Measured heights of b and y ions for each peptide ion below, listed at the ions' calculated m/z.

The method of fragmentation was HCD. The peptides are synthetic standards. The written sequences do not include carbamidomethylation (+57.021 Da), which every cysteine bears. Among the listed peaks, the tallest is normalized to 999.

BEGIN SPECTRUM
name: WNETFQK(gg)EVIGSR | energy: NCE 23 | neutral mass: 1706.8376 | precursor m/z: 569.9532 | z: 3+
mz,Abundance,Annotation
175.119,20,y1
216.632,50,y4(2+)
262.151,40,y2
266.166,40,y5(2+)
301.130,180,b2
319.172,659,y3
330.687,20,y6(2+)
430.172,100,b3
432.257,999,y4
451.756,310,y7(2+)
515.786,120,y8(2+)
524.746,70,b7(2+)
531.220,90,b4
531.325,539,y5
589.267,100,b8(2+)
589.320,110,y9(2+)
638.801,170,b9(2+)
639.844,320,y10(2+)
660.367,360,y6
678.288,90,b5
695.344,180,b10(2+)
704.365,559,y11(2+)
761.386,490,y12(2+)
767.370,20,b12(2+)
806.347,120,b6
902.505,60,y7
1030.564,10,y8
1048.485,20,b7
1177.527,40,b8
1276.596,20,b9
END SPECTRUM

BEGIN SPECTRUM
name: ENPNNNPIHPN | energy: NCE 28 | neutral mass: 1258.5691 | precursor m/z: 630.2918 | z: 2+
mz,Abundance,Annotation
230.114,200,y2
244.093,80,b2
367.172,80,y3
508.749,999,y9(2+)
565.771,30,y10(2+)
577.309,250,y5
683.274,10,b6
691.352,60,y6
805.395,50,y7
919.438,40,y8
1016.491,140,y9
1030.470,20,b9
END SPECTRUM

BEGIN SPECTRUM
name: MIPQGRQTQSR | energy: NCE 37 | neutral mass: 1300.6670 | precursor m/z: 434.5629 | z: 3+
mz,Abundance,Annotation
175.119,220,y1
245.132,50,b2
262.151,50,y2
390.210,50,y3
416.723,270,y7(2+)
480.752,460,y8(2+)
491.257,80,y4
520.769,200,b9(2+)
529.279,999,y9(2+)
585.821,20,y10(2+)
619.316,60,y5
END SPECTRUM

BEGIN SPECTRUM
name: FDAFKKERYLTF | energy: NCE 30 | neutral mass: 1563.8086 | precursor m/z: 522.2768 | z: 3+
mz,Abundance,Annotation
166.086,739,y1
263.103,300,b2
267.134,170,y2
334.140,130,b3
542.811,130,y8(2+)
616.345,130,y9(2+)
649.848,170,b10(2+)
651.864,619,y10(2+)
700.372,549,b11(2+)
709.377,999,y11(2+)
828.425,100,y6
956.520,120,y7
END SPECTRUM

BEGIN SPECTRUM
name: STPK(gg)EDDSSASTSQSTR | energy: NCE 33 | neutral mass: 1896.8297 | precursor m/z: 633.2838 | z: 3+
mz,Abundance,Annotation
175.119,50,y1
189.087,440,b2
276.167,40,y2
289.648,30,y5(2+)
363.199,190,y3
383.688,30,y7(2+)
491.257,230,y4
531.223,10,b9(2+)
578.289,629,y5
679.337,470,y6
766.369,769,y7
768.326,60,b14(2+)
806.856,50,y14(2+)
837.406,330,y8
855.382,999,y15(2+)
887.374,20,b7
924.438,90,y9
974.406,10,b8
1011.470,60,y10
1061.438,20,b9
1126.497,30,y11
1132.475,20,b10
1241.524,40,y12
1370.567,70,y13
END SPECTRUM

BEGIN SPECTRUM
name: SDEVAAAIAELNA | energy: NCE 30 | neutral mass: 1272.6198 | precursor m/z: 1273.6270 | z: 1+
mz,Abundance,Annotation
332.109,130,b3
431.177,130,b4
502.214,230,b5
573.251,509,b6
644.289,999,b7
757.373,340,b8
828.410,200,b9
957.452,180,b10
END SPECTRUM

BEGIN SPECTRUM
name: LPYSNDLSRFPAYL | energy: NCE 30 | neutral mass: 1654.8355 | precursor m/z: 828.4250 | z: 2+
mz,Abundance,Annotation
132.102,69,y1
211.144,723,b2
295.165,609,y2
374.207,218,b3
461.239,80,b4
463.255,436,y4
523.767,46,b9(2+)
575.282,69,b5
597.301,161,b10(2+)
610.324,172,y5
645.828,69,b11(2+)
681.346,402,b12(2+)
690.309,172,b6
762.878,344,b13(2+)
766.425,172,y6
771.883,873,y13(2+)
853.457,471,y7
966.541,425,y8
1046.526,184,b9
1081.568,344,y9
1193.595,218,b10
1195.611,402,y10
1282.643,999,y11
1361.685,172,b12
1445.706,632,y12
1542.759,115,y13
END SPECTRUM

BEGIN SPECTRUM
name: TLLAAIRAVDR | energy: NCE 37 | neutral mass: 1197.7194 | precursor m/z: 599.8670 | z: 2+
mz,Abundance,Annotation
175.119,999,y1
215.139,619,b2
290.146,40,y2
328.223,180,b3
365.222,10,y6(2+)
389.214,20,y3
399.260,70,b4
400.741,40,y7(2+)
436.259,50,y8(2+)
460.251,110,y4
470.297,50,b5
492.801,130,y9(2+)
549.343,50,y10(2+)
739.482,50,b7
800.474,10,y7
871.511,50,y8
909.588,40,b9
984.595,20,y9
1024.615,629,b10
END SPECTRUM

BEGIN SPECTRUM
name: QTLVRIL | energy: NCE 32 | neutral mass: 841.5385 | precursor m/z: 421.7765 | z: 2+
mz,Abundance,Annotation
132.102,60,y1
230.114,170,b2
245.186,30,y2
299.687,40,b5(2+)
307.223,10,y5(2+)
343.198,10,b3
356.229,140,b6(2+)
401.287,360,y3
500.355,669,y4
598.367,20,b5
613.440,999,y5
714.487,120,y6
END SPECTRUM

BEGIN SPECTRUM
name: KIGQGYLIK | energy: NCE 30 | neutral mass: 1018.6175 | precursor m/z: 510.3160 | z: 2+
mz,Abundance,Annotation
147.113,487,y1
242.186,137,b2
260.197,200,y2
324.179,12,b6(2+)
373.281,75,y3
380.721,12,b7(2+)
536.344,12,y4
593.366,100,y5
647.351,125,b6
721.424,37,y6
760.435,387,b7
778.446,999,y7
873.519,250,b8
891.530,550,y8
END SPECTRUM

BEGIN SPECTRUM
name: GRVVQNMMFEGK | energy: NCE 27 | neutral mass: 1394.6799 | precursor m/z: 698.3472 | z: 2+
mz,Abundance,Annotation
147.113,45,y1
204.134,136,y2
214.130,795,b2
313.198,159,b3
333.177,999,y3
412.267,91,b4
428.688,45,y7(2+)
480.245,590,y4
492.717,45,y8(2+)
540.325,45,b5
542.252,114,y9(2+)
591.786,45,y10(2+)
611.286,431,y5
654.368,45,b6
742.326,840,y6
785.409,45,b7
856.369,726,y7
916.449,91,b8
984.428,795,y8
1063.518,45,b9
1083.496,500,y9
1182.565,45,y10
1192.560,91,b10
1249.582,23,b11
END SPECTRUM

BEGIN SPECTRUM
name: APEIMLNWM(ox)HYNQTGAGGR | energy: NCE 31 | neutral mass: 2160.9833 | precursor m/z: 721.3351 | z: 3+
mz,Abundance,Annotation
169.097,639,b2
175.119,100,y1
232.140,30,y2
289.162,160,y3
298.140,999,b3
360.199,60,y4
411.224,330,b4
417.220,380,y5
518.268,410,y6
530.750,470,y10(2+)
542.264,120,b5
604.267,80,y11(2+)
620.286,50,b10(2+)
646.327,230,y7
655.348,80,b6
697.307,140,y12(2+)
754.328,390,y13(2+)
760.370,769,y8
769.391,60,b7
810.870,350,y14(2+)
876.391,939,y15(2+)
923.433,719,y9
932.933,599,y16(2+)
997.454,420,y17(2+)
1060.492,519,y10
1102.506,30,b9
1207.527,60,y11
END SPECTRUM

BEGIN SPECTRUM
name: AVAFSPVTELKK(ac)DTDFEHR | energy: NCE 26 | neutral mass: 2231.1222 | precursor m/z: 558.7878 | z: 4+
mz,Abundance,Annotation
171.113,420,b2
175.119,30,y1
235.110,60,y5(3+)
242.150,110,b3
294.648,30,y4(2+)
312.178,40,y2
402.685,10,y6(2+)
441.220,20,y3
520.927,10,y12(3+)
545.252,30,y8(2+)
553.949,40,y13(3+)
586.300,999,y14(3+)
588.289,40,y4
609.299,390,y9(2+)
615.311,749,y15(3+)
664.334,90,y16(3+)
665.841,80,y10(2+)
688.013,160,y17(3+)
703.316,40,y5
730.362,80,y11(2+)
780.886,490,y12(2+)
804.363,30,y6
830.420,170,y13(2+)
878.947,859,y14(2+)
919.390,40,y7
922.463,609,y15(2+)
995.997,40,y16(2+)
1089.496,30,y8
1217.591,10,y9
END SPECTRUM